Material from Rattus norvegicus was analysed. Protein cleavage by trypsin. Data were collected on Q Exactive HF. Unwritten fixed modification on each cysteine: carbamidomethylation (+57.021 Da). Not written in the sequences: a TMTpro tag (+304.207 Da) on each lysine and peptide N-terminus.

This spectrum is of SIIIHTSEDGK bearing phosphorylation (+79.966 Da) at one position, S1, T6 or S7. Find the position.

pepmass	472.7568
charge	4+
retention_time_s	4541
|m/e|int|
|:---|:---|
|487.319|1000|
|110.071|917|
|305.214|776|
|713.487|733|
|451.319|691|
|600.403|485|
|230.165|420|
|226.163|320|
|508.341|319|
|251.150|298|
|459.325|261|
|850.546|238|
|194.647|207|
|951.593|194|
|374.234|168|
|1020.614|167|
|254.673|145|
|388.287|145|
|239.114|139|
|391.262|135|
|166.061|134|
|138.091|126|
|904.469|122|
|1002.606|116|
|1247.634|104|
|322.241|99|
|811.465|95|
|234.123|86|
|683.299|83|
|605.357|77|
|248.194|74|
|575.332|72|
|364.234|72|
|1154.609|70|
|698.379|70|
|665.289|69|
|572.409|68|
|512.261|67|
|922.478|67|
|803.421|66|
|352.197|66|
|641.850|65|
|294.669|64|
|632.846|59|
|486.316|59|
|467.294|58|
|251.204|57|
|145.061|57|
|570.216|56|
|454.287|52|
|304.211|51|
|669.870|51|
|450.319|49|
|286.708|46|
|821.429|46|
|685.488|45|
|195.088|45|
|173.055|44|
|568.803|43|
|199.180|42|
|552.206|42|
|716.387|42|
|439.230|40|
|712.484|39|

A modification at S1 accounts for b3 at 698.379 and b4 at 811.465, whereas one at T6 does not. Judged by b3 at 698.379 and b4 at 811.465, the fit is to S1 and not to S7. S1 carries the modification: S(+79.97)IIIHTSEDGK.

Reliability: 0.99
Peaks accounted for:
mz,ion
110.071,imm. H
145.061,int DG-CO
173.055,int DG
226.163,y1++
239.114,int HT
251.150,int IH
254.673,y2++
305.214,whole tag
352.197,int IHT
364.234,int IIH
439.230,int IHTS
451.319,y1
487.319,b2-H3PO4
508.341,y2
568.803,b7++
600.403,b3-H3PO4
605.357,y3-H2O
641.850,b9-H3PO4++
698.379,b3
713.487,b4-H3PO4
811.465,b4
821.429,y5-H2O
850.546,b5-H3PO4
922.478,y6-H2O
951.593,b6-H3PO4
1247.634,b8-H2O